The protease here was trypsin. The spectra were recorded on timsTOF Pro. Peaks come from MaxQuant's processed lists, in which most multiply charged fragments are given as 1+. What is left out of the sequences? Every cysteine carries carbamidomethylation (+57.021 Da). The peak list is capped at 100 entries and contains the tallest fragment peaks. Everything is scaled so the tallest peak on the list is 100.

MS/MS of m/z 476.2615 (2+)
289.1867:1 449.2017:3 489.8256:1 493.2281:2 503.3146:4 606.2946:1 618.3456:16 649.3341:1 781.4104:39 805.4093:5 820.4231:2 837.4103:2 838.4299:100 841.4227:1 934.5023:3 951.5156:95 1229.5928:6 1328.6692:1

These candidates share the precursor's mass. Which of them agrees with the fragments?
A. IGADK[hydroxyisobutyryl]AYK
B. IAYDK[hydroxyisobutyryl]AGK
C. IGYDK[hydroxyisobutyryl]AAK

C, IGYDK[hydroxyisobutyryl]AAK.

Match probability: 90%
Annotated peaks: y3 (289.1867) | b4 (449.2017) | internal-YDK[hydroxyisobutyryl] (493.2281) | y4 (503.3146) | y5 (618.3456) | y6 (781.4104) | b7 (805.4093) | y7-H2O (820.4231) | y7 (838.4299) | precursor (951.5156)